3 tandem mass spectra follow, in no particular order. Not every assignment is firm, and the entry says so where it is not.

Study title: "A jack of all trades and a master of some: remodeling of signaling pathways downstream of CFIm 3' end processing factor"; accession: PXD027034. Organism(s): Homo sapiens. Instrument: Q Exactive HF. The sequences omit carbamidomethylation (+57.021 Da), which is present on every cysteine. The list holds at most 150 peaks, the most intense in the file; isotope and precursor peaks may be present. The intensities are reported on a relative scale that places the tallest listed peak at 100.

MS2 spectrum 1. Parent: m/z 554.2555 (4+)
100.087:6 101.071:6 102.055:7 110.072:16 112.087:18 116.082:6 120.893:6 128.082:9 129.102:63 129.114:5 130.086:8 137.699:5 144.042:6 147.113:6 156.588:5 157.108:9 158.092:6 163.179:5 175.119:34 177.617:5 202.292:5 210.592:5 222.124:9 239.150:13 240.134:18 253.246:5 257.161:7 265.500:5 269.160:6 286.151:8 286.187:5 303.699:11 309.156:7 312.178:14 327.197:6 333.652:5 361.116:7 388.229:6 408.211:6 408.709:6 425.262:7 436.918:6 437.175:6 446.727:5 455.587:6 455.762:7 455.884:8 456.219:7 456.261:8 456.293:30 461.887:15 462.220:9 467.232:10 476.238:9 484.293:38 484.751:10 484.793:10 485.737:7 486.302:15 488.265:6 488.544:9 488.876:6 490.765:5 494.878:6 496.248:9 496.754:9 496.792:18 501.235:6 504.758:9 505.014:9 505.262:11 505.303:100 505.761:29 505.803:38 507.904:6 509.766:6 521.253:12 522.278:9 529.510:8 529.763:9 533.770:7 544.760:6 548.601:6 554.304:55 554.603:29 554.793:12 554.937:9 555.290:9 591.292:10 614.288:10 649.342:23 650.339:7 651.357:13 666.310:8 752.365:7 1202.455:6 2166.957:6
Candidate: none found

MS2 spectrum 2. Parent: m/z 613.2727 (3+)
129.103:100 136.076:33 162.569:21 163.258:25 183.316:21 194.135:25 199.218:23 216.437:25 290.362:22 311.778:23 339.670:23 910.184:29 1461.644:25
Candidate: none found

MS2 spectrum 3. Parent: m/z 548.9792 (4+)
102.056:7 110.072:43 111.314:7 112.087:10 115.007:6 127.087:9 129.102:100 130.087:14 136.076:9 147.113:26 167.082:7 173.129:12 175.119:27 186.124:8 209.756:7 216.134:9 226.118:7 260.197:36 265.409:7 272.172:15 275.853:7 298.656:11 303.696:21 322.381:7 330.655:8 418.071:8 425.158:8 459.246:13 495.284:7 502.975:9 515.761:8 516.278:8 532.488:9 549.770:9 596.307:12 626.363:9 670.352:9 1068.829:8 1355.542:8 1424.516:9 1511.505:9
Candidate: no peptide assigned